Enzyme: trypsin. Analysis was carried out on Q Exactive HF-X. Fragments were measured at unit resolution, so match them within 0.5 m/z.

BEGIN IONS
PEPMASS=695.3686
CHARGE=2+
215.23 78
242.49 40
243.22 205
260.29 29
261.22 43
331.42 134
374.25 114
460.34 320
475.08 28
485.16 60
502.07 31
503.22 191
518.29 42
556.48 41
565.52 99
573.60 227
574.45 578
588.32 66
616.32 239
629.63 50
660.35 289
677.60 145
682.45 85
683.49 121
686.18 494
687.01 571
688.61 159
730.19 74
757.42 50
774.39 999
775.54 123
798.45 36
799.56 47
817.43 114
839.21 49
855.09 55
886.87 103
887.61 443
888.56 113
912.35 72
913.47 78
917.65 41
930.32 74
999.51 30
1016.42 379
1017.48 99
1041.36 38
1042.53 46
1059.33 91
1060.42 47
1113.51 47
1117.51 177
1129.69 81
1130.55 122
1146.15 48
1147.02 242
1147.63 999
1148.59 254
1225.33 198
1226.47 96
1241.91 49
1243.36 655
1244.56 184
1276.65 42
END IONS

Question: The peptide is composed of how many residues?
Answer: 12 residues.

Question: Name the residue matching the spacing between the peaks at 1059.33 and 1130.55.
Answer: A residue mass of 71.04, that of alanine (A), matches the observed gap of 71.22.

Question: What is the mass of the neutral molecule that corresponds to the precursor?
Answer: (m/z − 1.00728) × 2 = 1388.723 Da.

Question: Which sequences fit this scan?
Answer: IEMELNSLEAIK [0.99]

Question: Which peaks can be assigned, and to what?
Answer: {"260.29": "y2", "331.42": "y3", "460.34": "y4", "573.60": "y5", "660.35": "y6", "774.39": "y7", "887.61": "y8", "1016.42": "y9", "1147.63": "y10", "574.45": "y10++", "1276.65": "y11", "243.22": "b2", "374.25": "b3", "503.22": "b4", "616.32": "b5", "730.19": "b6", "817.43": "b7", "930.32": "b8", "1059.33": "b9", "1130.55": "b10", "1243.36": "b11", "556.48": "y5-NH3", "757.42": "y7-NH3", "999.51": "y9-NH3", "1129.69": "y10-H2O", "565.52": "y10-H2O++", "485.16": "b4-H2O", "799.56": "b7-H2O", "912.35": "b8-H2O", "913.47": "b8-NH3", "1042.53": "b9-NH3", "1113.51": "b10-NH3", "215.23": "a2", "588.32": "a5", "686.18": "precursor-H2O++", "775.54": "y7 isotope", "888.56": "y8 isotope", "1017.48": "y9 isotope", "1060.42": "b9 isotope", "1148.59": "y10 isotope"}